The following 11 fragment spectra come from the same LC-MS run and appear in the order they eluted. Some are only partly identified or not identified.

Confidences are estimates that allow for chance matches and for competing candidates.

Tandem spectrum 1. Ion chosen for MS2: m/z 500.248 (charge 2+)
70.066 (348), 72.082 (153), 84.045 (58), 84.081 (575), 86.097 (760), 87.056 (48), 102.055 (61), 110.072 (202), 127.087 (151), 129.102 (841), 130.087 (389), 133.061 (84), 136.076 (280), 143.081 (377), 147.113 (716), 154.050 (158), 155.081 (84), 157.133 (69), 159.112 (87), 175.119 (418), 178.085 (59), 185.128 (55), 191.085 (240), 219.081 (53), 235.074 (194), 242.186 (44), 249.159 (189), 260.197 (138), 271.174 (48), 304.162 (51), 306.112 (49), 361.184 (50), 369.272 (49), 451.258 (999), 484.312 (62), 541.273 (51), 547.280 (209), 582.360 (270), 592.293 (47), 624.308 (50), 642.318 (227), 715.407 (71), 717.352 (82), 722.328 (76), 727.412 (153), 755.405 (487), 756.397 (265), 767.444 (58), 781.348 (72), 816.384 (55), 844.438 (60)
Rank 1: none found

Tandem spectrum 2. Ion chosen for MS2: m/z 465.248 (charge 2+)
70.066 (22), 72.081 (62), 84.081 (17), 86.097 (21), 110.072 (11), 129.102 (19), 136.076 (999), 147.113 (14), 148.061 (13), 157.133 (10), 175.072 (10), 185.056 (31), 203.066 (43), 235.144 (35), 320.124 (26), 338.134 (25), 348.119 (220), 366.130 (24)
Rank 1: no reliable match

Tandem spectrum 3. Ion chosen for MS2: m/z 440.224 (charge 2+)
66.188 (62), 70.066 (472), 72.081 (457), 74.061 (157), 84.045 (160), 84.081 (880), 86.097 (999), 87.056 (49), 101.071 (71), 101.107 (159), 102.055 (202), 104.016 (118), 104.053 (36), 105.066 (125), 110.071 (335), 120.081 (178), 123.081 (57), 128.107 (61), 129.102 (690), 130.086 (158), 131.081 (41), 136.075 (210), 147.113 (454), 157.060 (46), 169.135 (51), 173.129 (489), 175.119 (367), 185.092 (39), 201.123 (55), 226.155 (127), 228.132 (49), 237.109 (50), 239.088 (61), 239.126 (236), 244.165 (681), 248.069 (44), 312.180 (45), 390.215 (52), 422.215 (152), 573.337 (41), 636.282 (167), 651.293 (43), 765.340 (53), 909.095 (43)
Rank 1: KFNMDPK 30%
Annotation:
  147.113 y1
  244.165 y2
  390.215 b3
  636.282 b5
  129.102 y1-H2O
  130.086 y1-NH3
  226.155 y2-H2O
  237.109 y4-NH3++
  101.107 a1
  70.066 P immonium
  84.081 K-NH3 immonium
  87.056 N immonium
  104.053 M immonium
  120.081 F immonium

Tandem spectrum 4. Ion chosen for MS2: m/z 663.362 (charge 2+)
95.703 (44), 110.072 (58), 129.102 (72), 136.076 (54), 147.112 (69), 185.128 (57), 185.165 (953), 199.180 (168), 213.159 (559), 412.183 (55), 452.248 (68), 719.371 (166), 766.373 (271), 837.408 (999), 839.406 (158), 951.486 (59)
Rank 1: none found

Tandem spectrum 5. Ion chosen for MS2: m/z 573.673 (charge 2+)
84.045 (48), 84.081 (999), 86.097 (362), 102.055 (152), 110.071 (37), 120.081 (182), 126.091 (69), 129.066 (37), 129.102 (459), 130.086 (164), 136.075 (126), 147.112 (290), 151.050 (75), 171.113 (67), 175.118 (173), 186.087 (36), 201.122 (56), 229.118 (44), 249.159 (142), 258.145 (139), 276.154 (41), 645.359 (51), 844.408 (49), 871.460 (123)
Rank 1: no confident match

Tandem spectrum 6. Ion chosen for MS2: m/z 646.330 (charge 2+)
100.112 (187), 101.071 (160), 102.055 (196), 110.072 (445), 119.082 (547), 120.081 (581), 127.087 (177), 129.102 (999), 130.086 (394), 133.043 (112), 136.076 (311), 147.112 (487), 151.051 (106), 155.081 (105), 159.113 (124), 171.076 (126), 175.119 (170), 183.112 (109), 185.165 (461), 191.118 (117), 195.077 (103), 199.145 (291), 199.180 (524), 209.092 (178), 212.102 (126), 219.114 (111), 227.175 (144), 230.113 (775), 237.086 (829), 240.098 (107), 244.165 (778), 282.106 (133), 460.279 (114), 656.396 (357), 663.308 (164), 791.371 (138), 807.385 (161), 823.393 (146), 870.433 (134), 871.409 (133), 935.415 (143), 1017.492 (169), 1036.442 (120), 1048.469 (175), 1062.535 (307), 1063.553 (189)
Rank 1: TQYENPVLEAK 75%
Annotation:
  147.112 y1
  460.279 y4
  656.396 y6
  1062.535 y9
  230.113 b2
  129.102 y1-H2O
  130.086 y1-NH3
  212.102 b2-H2O
  101.071 Q immonium
  102.055 E immonium
  136.076 Y immonium

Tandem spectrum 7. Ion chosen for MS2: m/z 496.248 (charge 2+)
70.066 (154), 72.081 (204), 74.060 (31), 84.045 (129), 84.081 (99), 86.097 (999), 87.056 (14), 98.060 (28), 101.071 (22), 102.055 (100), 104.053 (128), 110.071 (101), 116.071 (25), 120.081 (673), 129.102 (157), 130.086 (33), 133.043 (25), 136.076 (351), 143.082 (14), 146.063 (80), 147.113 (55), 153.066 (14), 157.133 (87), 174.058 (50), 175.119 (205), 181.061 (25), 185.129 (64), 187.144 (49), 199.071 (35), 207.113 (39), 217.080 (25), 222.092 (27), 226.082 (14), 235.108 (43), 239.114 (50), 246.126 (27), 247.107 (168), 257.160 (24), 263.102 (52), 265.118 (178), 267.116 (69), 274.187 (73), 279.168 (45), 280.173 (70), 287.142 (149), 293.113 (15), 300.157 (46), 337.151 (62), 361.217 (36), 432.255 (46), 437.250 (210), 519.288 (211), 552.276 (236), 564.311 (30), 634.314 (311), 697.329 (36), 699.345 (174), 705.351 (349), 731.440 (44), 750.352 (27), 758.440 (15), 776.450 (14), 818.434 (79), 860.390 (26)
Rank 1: no confident match

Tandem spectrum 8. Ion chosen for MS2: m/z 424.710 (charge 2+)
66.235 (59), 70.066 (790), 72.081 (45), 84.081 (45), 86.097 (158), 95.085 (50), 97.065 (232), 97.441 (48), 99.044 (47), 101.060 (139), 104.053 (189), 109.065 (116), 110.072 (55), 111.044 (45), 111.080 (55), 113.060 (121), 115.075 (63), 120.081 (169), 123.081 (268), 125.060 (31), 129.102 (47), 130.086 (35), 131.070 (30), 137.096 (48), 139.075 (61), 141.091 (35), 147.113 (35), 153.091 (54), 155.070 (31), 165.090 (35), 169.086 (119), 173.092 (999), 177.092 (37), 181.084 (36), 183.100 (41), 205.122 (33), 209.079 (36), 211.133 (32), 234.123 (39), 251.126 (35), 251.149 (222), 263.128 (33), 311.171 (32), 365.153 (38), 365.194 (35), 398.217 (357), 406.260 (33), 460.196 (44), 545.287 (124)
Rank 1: none found

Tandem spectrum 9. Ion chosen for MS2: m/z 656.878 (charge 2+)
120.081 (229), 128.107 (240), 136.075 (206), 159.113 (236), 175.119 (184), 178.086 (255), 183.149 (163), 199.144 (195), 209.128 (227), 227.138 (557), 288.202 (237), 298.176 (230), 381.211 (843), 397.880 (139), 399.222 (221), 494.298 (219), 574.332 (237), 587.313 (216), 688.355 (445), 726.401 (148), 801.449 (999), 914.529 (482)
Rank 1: not identified

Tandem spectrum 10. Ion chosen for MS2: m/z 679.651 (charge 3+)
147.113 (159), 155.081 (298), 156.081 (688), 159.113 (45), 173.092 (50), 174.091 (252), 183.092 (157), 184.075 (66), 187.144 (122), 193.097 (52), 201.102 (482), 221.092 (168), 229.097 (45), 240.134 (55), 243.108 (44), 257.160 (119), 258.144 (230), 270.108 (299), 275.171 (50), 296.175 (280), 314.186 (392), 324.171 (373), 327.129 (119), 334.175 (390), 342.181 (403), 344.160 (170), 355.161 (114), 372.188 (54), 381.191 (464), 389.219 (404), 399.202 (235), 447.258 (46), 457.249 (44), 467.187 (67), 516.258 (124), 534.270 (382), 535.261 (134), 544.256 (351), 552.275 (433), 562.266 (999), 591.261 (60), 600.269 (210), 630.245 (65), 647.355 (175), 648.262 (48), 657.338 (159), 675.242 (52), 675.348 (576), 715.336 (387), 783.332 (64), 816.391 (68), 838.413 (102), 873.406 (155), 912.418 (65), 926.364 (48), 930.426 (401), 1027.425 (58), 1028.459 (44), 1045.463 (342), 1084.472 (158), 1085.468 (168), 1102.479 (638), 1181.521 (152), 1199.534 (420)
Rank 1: unidentified

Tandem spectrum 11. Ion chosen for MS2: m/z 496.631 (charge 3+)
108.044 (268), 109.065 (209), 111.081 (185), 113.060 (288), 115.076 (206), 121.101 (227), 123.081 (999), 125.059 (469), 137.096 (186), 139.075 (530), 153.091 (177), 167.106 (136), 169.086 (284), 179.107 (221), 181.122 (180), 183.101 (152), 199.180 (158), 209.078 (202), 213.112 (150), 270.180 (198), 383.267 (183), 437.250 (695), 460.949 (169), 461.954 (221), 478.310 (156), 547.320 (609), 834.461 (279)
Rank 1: no confident match

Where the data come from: The sample was prepared from Mus musculus. The study asks whether activated Gαo directly binds effector proteins in the brain. Gαo complexes were immunopurified from mouse brain lysates pretreated with GDP or GTPγS, with control IgG immunoprecipitations as negative controls, in triplicate, and analysed by LC-MS/MS to find proteins enriched with active Gαo. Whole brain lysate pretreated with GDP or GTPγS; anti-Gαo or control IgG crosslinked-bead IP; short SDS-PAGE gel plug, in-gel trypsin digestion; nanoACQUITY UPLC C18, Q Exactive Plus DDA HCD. Conditions of this sample: material: whole brain lysate immunoprecipitate; treatment: control IgG IP; extract: gel plug in-gel tryptic digest. Protease: trypsin. MS/MS acquired on Q Exactive Plus.